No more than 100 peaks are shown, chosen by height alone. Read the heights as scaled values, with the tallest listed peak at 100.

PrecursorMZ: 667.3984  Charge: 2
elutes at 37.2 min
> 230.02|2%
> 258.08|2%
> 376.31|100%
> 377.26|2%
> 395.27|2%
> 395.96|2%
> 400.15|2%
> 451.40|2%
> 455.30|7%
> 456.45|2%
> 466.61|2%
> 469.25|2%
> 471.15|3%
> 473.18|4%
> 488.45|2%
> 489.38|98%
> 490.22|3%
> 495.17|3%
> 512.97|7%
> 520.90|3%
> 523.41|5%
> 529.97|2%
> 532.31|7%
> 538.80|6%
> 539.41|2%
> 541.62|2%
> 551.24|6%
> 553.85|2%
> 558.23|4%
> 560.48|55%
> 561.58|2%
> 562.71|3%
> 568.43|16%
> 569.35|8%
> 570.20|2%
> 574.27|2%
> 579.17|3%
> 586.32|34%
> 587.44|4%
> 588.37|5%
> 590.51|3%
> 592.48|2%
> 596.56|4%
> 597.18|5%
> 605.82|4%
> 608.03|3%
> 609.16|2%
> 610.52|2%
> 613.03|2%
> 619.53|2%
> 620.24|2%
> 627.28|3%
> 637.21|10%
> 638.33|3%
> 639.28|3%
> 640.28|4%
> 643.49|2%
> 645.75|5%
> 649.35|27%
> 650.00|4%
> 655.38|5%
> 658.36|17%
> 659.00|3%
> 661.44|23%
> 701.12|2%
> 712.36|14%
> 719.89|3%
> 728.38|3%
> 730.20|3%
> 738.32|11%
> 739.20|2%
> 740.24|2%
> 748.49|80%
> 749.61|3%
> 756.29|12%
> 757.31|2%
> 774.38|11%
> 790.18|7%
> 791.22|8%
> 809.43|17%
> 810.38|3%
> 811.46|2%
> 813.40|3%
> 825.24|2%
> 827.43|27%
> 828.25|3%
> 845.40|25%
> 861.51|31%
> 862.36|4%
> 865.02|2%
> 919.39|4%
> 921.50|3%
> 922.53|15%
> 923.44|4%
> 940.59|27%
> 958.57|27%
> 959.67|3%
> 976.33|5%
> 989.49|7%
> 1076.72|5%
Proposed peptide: TGVSQLSTALK[+229.1629]
Assignment confidence: firm, 99%
Molecular formula: C55[13C]4H105N14[15N]O19
Monoisotopic mass: 1332.7816 Da
Mass error: +0.5 ppm
Intensity explained: 67%
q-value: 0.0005
Measured neutral mass: 1332.782 Da
Fragment matches: 376.31 (y1) | 377.26 (y1 M+1) | 455.30 (b5-H2O) | 456.45 (b5-H2O M+1) | 473.18 (b5) | 489.38 (y2) | 490.22 (y2 M+1) | 560.48 (y3) | 561.58 (y3 M+1) | 568.43 (b6-H2O) | 586.32 (b6) | 587.44 (b6 M+1) | 655.38 (b7-H2O) | 658.36 (p-H2O++) | 661.44 (y4) | 748.49 (y5) | 749.61 (y5 M+1) | 756.29 (b8-H2O) | 774.38 (b8) | 827.43 (b9-H2O) | 828.25 (b9-H2O M+1) | 845.40 (b9) | 861.51 (y6) | 862.36 (y6 M+1) | 940.59 (b10-H2O) | 958.57 (b10) | 959.67 (b10 M+1) | 1076.72 (y8)

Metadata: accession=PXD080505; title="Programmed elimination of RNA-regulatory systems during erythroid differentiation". The study's record names Homo sapiens and Mus musculus. The sample: material: sorted blood reticulocytes; method: TMT multiplexed, SPS-MS3 with FAIMS; fraction: BPRP fraction 03. enzyme=trypsin. Fragmentation | CID. MS2 resolution: low (0.5 m/z tolerance).